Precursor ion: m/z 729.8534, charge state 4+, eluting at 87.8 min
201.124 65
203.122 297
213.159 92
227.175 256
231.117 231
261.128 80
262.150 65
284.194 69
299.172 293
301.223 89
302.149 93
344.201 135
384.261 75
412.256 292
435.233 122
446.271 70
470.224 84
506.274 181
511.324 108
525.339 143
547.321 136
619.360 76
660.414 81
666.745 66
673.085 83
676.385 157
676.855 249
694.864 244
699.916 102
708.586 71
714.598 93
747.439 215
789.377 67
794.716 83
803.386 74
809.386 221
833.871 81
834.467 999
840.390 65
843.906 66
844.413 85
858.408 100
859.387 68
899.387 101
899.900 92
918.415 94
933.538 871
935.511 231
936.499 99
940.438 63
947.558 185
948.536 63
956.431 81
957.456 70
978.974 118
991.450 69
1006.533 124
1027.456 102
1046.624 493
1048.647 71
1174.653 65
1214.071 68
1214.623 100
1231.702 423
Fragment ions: 435.23 [y3 +PYR], 506.27 [y4 +A], 619.36 [y5 +I], 676.39 [y6 +G], 935.51 [y9 +TGT], 1006.53 [y10 +A], 978.97 [y18++], 809.39 [y22+++], 858.41 [y23+++ +M[Oxidation]], 231.12 [b2 +VM], 344.20 [b3 +L], 833.87 [b14++], 899.39 [b15++ +M], 991.45 [b17++ +IA], 203.12 [a2], 470.22 [internal PEDK]
Top hit: VMLM[Oxidation]PEDKPETDLIMIATGTGIAPYR with a calcium ion in place of two protons (+37.947 Da); the site is not settled
P(correct): 30%

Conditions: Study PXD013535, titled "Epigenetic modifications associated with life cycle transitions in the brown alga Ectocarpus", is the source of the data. The sample under study is from Ectocarpus siliculosus. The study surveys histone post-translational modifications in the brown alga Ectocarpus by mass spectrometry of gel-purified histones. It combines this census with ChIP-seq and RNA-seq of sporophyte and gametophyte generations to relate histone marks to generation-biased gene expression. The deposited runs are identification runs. Sample details: strain: Ec32; material: histones from isolated nuclei; extract: acid-extracted histones, SDS-PAGE gel band, protease digest. Cleaved with trypsin. Fragment spectra were generated by HCD and measured on Q Exactive HF-X.